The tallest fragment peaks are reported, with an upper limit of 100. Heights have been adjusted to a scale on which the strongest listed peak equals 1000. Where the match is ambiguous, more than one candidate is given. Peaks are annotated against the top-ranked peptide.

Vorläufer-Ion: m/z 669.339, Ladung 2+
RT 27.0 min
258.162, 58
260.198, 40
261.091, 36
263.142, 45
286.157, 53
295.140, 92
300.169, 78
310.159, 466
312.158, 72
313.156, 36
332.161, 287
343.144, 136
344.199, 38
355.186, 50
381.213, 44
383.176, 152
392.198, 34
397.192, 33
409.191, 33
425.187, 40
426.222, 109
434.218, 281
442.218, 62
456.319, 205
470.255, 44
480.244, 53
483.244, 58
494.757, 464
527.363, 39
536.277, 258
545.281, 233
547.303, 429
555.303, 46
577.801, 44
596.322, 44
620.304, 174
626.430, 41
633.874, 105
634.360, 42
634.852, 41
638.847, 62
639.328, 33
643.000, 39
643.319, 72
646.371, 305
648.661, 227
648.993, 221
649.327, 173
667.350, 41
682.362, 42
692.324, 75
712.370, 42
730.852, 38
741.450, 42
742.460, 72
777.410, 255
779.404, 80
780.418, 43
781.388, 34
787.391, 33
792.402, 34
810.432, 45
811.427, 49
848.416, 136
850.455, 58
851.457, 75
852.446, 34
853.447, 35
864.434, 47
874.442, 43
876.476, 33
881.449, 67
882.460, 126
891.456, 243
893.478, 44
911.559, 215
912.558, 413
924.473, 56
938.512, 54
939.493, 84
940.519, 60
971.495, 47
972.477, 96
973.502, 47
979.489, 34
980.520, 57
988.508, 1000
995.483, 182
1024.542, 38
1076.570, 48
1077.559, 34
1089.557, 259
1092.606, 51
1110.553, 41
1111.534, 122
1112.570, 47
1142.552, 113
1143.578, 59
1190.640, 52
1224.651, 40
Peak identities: 434.218 [y4]; 547.303 [y5 +L]; 646.371 [y6 +V]; 777.410 [y7 +M]; 891.456 [y8 +N]; 988.508 [y9 +P]; 494.757 [y9^2+]; 1089.557 [y10 +T]; 545.281 [y10^2+]; 536.277 [y10-H2O^2+]; 332.161 [b3-H2O]; 343.144 [int(PNM)]; 344.199 [int(MVL)]
Possible peptides:
  FTTPNMVLGMAR (prob. 0.99)
Modifications: none
Elemental formula: C58H96N16O16S2
Matched intensity: 39%
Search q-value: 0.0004
Neutral mass: 1336.663 Da
Order taken from the database: F1-T2, G9-R12

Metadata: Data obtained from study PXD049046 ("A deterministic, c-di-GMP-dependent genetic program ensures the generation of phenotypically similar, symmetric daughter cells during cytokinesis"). Sample species: Myxococcus xanthus. The digestion used trypsin. The spectra come from Orbitrap Exploris 480, and fragmentation was by HCD.